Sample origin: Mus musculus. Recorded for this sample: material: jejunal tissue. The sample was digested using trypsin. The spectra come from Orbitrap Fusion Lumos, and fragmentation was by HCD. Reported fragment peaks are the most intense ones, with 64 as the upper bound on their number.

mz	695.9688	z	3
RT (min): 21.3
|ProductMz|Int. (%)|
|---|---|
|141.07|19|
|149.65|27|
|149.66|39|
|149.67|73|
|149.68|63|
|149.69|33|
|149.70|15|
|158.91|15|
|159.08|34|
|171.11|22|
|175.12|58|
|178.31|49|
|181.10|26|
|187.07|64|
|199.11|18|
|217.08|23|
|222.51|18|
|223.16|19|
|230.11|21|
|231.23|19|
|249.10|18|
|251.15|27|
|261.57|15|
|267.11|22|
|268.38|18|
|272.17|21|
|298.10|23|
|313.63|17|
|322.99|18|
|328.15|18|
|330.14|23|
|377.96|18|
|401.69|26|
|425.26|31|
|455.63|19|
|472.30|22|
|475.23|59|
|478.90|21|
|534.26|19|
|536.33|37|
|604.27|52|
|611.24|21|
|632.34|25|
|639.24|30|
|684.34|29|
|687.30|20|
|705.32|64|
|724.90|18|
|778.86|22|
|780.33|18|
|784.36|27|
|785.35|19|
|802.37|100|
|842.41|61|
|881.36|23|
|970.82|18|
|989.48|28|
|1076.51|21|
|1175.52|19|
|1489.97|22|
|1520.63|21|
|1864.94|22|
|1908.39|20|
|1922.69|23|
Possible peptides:
- GEADEHLESSSAAPTEGAGDR (high)
Formula: C82H128N26O38
Precursor error: -1.8 ppm
Intensity explained: 35%
Bonds covered: 8 of 20
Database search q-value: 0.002
Source protein: Torsin-1A-interacting protein 2 (Tor1aip2, Q8BYU6)
Residues: 158-178
Taxon: Mus musculus
Precursor neutral mass: 2084.885 Da
Order taken from the database: G1-E2, A3-H6, L7-E8, S9-A13, G17-D20
Peaks accounted for: 802.37 [y8]; 705.32 [y7]; 187.07 [b2]; 475.23 [y5]; 175.12 [y1]; 604.27 [y6]; 159.08 [a2]; 639.24 [b6]; 784.36 [y8-H2O]; 401.69 [y8²⁺]; 881.36 [b8]; 330.14 [y3-NH3]; 230.11 [a3]; 611.24 [a6]; 687.30 [y7-H2O]; 328.15 [internal PTE]